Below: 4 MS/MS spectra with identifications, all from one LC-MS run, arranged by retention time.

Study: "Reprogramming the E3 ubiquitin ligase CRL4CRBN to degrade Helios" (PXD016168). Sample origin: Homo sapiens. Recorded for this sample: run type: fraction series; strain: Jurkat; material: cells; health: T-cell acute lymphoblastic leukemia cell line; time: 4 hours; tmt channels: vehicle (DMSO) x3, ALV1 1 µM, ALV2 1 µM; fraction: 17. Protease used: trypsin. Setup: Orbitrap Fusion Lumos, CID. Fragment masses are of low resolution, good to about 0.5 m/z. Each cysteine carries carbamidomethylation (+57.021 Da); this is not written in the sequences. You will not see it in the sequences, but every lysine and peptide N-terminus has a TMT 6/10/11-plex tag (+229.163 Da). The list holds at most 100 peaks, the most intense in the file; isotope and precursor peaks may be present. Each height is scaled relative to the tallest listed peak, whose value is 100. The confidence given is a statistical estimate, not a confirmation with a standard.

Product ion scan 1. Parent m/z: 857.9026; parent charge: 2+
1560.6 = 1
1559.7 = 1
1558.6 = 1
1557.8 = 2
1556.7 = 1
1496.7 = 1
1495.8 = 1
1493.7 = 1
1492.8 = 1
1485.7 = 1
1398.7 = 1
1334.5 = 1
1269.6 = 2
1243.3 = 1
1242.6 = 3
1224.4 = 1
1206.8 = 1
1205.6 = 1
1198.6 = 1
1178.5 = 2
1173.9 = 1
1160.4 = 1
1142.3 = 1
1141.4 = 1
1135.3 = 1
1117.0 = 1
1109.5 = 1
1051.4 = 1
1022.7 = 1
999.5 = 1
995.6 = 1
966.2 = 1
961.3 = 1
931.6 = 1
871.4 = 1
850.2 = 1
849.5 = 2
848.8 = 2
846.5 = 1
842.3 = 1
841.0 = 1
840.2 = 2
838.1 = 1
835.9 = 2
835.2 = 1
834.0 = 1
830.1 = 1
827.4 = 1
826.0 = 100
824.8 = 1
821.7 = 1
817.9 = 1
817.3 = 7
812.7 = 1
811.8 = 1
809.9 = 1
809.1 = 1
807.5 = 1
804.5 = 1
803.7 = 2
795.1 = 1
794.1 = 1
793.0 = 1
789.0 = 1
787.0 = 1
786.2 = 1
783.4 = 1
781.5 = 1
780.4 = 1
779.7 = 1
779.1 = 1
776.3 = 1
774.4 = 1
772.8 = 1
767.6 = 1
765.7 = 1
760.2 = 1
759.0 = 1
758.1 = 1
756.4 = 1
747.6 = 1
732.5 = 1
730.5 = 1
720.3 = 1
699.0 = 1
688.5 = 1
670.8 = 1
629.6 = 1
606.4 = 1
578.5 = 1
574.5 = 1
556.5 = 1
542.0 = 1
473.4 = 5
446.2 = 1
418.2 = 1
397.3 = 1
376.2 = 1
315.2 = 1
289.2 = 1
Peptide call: SECNM[+15.9949]CNTPK - 90%
Calculated monoisotopic mass: 1713.7890 Da | Error: +1.0 ppm | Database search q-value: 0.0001
Assignments: 473.4 y2; 1242.6 b8; 848.8 p-H2O^2

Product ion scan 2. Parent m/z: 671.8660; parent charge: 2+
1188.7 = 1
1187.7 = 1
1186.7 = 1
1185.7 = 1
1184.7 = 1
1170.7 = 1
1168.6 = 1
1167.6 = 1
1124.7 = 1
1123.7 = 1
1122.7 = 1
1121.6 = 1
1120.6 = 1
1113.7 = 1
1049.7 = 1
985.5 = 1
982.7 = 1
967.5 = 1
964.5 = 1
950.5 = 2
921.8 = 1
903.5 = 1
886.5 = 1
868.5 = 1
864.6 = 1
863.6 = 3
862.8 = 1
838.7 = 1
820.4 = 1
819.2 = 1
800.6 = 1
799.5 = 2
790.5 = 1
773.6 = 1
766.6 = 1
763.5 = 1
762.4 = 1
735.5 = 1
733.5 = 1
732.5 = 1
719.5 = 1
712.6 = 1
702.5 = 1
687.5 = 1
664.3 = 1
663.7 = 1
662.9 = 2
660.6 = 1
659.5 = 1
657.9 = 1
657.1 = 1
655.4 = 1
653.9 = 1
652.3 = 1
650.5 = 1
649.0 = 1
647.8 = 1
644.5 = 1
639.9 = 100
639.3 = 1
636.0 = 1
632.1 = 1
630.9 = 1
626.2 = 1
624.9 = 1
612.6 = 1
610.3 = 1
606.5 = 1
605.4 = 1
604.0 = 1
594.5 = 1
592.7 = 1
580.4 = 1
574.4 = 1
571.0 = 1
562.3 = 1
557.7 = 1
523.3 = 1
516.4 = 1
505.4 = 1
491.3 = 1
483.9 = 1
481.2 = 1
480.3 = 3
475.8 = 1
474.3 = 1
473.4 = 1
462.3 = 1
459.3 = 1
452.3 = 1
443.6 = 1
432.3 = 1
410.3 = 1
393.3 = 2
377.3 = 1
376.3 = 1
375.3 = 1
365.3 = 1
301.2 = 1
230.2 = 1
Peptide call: YSPWGM[+15.9949]K - 90%
Calculated monoisotopic mass: 1341.7157 Da | Error: +1.3 ppm | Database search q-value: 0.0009
Assignments: 480.3 b2; 863.6 y5; 950.5 y6; 393.3 b1; 481.2 b2 isotope; 864.6 y5 isotope

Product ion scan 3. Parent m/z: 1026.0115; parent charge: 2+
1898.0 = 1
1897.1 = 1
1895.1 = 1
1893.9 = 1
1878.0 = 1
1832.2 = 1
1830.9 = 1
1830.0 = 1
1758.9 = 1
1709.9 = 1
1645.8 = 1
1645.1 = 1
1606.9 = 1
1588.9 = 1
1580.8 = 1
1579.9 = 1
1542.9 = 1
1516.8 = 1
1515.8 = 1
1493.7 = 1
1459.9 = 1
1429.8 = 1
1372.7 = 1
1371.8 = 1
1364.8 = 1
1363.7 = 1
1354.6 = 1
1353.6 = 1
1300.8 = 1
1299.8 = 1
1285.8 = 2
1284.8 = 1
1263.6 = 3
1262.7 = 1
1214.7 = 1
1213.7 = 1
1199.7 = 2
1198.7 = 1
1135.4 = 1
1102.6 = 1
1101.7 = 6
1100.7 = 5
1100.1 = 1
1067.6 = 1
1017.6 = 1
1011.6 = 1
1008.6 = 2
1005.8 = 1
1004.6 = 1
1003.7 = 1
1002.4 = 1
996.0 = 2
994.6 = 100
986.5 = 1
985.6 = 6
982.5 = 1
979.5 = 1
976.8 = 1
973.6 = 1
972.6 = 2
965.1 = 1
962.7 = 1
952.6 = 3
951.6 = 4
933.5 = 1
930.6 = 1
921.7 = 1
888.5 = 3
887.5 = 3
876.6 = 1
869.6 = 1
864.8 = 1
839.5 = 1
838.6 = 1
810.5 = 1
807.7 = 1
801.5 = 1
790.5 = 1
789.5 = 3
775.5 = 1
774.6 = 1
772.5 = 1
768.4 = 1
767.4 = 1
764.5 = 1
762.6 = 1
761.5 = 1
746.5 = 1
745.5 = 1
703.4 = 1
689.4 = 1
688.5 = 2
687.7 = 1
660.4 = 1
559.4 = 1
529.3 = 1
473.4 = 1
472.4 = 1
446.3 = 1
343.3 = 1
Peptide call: IESETPVDLASSM[+15.9949]PSSR - 90%
Calculated monoisotopic mass: 2050.0091 Da | Error: -0.3 ppm | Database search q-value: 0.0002
Assignments: 985.6 b7; 1100.7 b8; 951.6 y9; 789.5 b5; 688.5 b4; 790.5 b5 isotope; 689.4 b4 isotope; 986.5 b7 isotope

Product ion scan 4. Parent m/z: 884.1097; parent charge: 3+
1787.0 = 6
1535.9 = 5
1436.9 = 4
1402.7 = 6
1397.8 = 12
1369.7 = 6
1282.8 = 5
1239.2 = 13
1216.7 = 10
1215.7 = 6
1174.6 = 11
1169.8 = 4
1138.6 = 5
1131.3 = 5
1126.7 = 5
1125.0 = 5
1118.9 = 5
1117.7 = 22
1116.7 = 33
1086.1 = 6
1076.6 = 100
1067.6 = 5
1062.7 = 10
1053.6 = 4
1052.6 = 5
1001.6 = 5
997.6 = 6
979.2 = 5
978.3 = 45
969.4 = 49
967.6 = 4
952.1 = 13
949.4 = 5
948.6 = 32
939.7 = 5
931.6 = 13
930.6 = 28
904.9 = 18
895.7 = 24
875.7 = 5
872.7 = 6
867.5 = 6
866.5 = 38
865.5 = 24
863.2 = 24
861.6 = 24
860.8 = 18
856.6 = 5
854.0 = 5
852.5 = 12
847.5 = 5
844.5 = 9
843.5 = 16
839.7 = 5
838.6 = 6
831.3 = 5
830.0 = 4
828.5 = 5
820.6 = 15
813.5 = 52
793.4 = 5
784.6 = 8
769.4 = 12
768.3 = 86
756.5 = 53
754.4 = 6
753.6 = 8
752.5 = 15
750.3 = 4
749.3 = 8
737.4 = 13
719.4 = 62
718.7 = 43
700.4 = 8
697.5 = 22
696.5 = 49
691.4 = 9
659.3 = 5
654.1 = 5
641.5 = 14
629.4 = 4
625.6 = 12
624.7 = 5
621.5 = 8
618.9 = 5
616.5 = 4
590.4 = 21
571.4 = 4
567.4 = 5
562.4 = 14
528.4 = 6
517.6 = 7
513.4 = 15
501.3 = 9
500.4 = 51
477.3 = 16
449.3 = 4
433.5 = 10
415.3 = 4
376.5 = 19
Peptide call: AAQHDLPASEGEVWSM[+15.9949]PVPVER - 99%
Calculated monoisotopic mass: 2649.3060 Da | Error: +0.5 ppm | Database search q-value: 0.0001
Assignments: 768.3 b13^2; 500.4 y4 or b3; 696.5 y6; 978.3 b16^2; 718.7 b12^2; 1116.7 y9; 930.6 y8; 865.5 b6; 895.7 b15-H2O^2; 1117.7 y9 isotope; 697.5 y6 isotope; 904.9 b15^2; 843.5 y7; 752.5 b5; 931.6 y8 isotope; 625.6 b10^2; 433.5 b6^2; 844.5 y7 isotope; 753.6 b5 isotope; 1215.7 y10; 654.1 b11^2; 847.5 b6-H2O